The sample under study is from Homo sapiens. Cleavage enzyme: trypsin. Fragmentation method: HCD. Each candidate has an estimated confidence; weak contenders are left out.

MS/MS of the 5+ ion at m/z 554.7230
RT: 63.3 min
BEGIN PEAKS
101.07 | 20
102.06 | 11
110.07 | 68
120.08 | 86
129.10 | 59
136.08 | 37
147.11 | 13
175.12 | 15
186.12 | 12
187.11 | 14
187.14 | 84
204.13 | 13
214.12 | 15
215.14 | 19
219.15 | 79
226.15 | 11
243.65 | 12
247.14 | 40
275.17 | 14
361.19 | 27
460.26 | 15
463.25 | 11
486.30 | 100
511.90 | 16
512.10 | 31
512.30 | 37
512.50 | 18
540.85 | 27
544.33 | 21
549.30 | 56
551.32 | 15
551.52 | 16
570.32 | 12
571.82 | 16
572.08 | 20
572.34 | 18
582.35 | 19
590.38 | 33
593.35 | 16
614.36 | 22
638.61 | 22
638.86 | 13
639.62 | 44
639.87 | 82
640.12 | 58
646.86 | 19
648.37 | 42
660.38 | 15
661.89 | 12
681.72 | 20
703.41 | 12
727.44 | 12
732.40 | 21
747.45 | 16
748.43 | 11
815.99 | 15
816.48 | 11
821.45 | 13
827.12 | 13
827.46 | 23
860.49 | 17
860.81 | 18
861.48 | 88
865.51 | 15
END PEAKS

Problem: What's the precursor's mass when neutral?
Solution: Neutral mass: 2768.579 Da; formula: (m/z − 1.00728) × 5.

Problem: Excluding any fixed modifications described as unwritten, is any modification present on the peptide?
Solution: The answer is no.

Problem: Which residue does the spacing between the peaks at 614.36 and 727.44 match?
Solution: Spacing 113.08 -> leucine or isoleucine (L/I), residue mass 113.08.

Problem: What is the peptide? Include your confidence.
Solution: TIHKYVHLFPKLELSVHLQPITR
Conf.: 99%

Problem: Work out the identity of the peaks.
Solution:
486.30 y4
861.48 b7-H2O
120.08 F immonium
187.14 a2
110.07 H immonium
512.30 y21^5 13C2
136.08 Y immonium
512.10 y21^5 13C
614.36 y5
544.33 y14^3
101.07 Q immonium
681.72 b17^3
646.86 y11^2
215.14 b2
582.35 y10^2
512.50 y21^5 13C3
860.49 b14^2
511.90 y21^5
551.52 prec-NH3^5 13C
593.35 y15^3
175.12 y1
815.99 y14^2
551.32 prec-NH3^5
187.11 int SV
243.65 y4^2
570.32 b9^2
186.12 y3-H2O^2
727.44 y6
703.41 y12^2
226.15 int PK
102.06 E immonium